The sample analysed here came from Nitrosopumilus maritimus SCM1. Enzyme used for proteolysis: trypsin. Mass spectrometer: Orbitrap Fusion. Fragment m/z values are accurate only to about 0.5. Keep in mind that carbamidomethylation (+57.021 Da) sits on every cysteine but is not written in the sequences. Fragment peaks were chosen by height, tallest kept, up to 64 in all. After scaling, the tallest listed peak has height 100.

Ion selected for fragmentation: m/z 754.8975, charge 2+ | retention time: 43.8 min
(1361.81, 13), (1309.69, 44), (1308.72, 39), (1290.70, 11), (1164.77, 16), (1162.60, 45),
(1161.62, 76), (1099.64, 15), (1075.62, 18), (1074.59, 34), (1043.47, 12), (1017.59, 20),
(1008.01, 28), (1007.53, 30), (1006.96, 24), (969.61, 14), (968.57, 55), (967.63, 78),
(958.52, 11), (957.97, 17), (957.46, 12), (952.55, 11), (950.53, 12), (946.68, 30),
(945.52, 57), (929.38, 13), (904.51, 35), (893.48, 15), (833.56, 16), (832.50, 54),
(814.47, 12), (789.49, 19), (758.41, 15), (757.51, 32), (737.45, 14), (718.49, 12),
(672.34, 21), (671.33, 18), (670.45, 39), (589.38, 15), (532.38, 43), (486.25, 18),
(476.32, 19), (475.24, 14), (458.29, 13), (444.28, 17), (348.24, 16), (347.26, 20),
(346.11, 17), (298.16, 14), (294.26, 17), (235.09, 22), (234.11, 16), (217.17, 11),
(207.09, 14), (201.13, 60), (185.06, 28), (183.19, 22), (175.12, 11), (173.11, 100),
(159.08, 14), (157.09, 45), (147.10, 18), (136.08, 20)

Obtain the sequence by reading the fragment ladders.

Neutral mass 1507.780 Da (precursor m/z 754.8975, 2+).

We read the y series from the C-terminus, starting from water plus a proton (19.018):
y1 147.10: +128.08 = K/Q
y2 234.11: +87.01 = S
y3 347.26: +113.15 = L/I
y4 476.32: +129.06 = E
y5 589.38: +113.06 = L/I
y6 718.49: +129.11 = E
y7 832.50: +114.01 = N
y8 945.52: +113.02 = L/I
y9 1074.59: +129.07 = E
y10 1161.62: +87.03 = S
y11 1308.72: +147.10 = F
Last y ion to MH+: 200.07 = possibly A + E, or L/I + S, or T + V

b series, N-terminal end first, starting from the mass of a proton (1.007):
b2 201.13: +200.12 = possibly A + E, or L/I + S, or T + V
b3 348.24: +147.11 = F

Putting the steps together: (200.12 Da)FSELNELELS(K/Q). This is not a full sequence. Mass does not tell L from I, so L stands for either.

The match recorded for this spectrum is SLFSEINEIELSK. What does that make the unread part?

- SL: calculated 200.116, observed 200.12
The whole peptide comes to 1507.777 Da, against 1507.780 measured.

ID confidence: 99%
Assignments:
- y1, 147.10
- a2, 173.11
- b2-H2O, 183.19
- b2, 201.13
- y2-NH3, 217.17
- y2, 234.11
- y3, 347.26
- b3, 348.24
- y4-H2O, 458.29
- y4, 476.32
- y5, 589.38
- y6, 718.49
- y7-H2O, 814.47
- y7, 832.50
- y7 13C, 833.56
- y8, 945.52
- y8 13C, 946.68
- y9, 1074.59
- y9 13C, 1075.62
- y10, 1161.62
- y11-H2O, 1290.70
- y11, 1308.72